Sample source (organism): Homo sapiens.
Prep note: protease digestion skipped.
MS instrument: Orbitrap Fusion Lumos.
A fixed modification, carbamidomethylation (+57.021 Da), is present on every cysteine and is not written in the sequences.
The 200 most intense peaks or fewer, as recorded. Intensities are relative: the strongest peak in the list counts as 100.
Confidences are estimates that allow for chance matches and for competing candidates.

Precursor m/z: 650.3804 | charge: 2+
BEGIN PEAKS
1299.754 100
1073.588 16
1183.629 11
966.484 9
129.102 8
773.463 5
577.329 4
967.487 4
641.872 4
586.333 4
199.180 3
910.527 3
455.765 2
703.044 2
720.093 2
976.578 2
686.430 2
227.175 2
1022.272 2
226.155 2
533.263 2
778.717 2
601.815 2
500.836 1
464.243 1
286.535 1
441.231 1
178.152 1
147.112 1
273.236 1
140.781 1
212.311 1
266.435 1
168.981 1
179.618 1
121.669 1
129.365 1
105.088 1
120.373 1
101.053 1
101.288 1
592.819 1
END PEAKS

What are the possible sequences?
LIYHSARAIQK
Assignment confidence: 99%

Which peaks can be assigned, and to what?
147.112 [y1 +K] | 686.430 [y6] | 773.463 [y7 +S] | 910.527 [y8 +H] | 455.765 [y8 2+] | 1073.588 [y9 +Y] | 227.175 [b2 +LI] | 577.329 [b10 2+] | 129.102 [y1-H2O] | 199.180 [a2] | 641.872 [precursor-NH3 2+] | 1299.754 [precursor]

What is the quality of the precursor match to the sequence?
The error is +0.3 ppm, given a calculated m/z of 650.3802.

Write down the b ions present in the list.
b2 and b10.